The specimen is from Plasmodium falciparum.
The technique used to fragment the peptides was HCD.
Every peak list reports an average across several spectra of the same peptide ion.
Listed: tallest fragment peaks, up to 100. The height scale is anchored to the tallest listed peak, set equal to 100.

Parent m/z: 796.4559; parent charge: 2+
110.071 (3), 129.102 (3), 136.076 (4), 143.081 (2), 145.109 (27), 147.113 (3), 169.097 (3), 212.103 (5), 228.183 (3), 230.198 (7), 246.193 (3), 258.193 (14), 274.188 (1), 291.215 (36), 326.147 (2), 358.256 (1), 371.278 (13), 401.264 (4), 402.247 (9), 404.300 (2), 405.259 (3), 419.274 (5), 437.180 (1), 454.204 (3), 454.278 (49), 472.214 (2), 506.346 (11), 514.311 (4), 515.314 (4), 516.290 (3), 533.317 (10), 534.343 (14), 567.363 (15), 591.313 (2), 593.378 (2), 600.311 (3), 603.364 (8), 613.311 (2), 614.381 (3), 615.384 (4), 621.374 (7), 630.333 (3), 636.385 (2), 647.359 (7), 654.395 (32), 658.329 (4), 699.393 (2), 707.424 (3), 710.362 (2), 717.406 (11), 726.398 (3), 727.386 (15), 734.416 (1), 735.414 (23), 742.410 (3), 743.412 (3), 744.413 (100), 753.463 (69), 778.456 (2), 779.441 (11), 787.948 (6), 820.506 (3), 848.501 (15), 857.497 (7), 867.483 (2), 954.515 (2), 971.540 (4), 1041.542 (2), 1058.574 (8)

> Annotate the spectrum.
291.215 y1 +K[+144.1021]
419.274 y2 +Q
533.317 y3 +N
647.359 y4 +N
744.413 y5 +P
857.497 y6 +I
971.540 y7 +N
1058.574 y8 +S
258.193 b1 +[+144.1021]-I
371.278 b2 +L
534.343 b3 +Y
621.374 b4 +S
735.414 b5 +N
848.501 b6 +I
274.188 y1-NH3
401.264 y2-H2O
402.247 y2-NH3
515.314 y3-H2O
516.290 y3-NH3
630.333 y4-NH3
727.386 y5-NH3
954.515 y7-NH3
1041.542 y8-NH3
603.364 b4-H2O
717.406 b5-H2O
230.198 a1
506.346 a3
593.378 a4
707.424 a5
820.506 a6
787.948 parent-NH3^2+
212.103 int PN
326.147 int PNN
454.204 int PNNQ
136.076 Y immonium
145.109 whole tag

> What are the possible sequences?
[+144.1021]-ILYSNIPNNQK[+144.1021]
Probability: 0.99
Competing matches: none

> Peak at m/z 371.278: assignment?
Identity of m/z 371.278: b2 - the first 2 residues (IL), charge 1+.

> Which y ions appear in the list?
y1, y2, y3, y4, y5, y6, y7 and y8.